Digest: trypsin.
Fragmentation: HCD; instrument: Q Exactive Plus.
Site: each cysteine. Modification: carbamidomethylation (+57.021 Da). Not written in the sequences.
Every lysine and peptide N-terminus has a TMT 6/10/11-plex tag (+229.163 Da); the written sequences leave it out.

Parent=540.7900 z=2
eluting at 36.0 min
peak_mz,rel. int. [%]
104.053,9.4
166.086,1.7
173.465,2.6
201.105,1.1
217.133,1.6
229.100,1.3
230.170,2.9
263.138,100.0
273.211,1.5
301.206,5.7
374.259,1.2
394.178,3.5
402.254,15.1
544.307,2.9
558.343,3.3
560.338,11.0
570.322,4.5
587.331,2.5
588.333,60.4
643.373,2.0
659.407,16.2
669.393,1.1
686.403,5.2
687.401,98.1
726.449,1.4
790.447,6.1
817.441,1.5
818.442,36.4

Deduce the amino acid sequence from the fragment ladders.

The neutral mass is 1079.565 Da for the 2+ precursor at m/z 540.7900.

y ions read from the C-terminal end; the starting point is water plus a proton (19.018):
y1 166.086: +147.068 = F
y2 263.138: +97.052 = P
y3 394.178: +131.040 = M
From the final y ion to the whole peptide (MH+): 686.39 = a stretch of undetermined residues

b series, N-terminal residue first, counted from a proton (1.007):
b1 301.206: +300.199 = A with the terminal +229.16
b2 402.254: +101.048 = T
b3 588.333: +186.079 = W
b4 687.401: +99.068 = V
b5 818.442: +131.041 = M
Gap from the last b ion to MH+ - H2O: 244.12 = possibly F + P, or L/I + M (order not shown)

Assigned peptide ATWVMPF, theoretical mass 1079.568 Da.

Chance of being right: 0.99
Matched peaks: 104.053 Imm-M, 166.086 y1, 201.105 int. MP-CO, 229.100 int. MP, 230.170 whole tag, 263.138 y2, 273.211 a1, 301.206 b1, 374.259 a2, 394.178 y3, 402.254 b2, 560.338 a3, 570.322 b3-H2O, 588.333 b3, 659.407 a4, 669.393 b4-H2O, 687.401 b4, 790.447 a5, 818.442 b5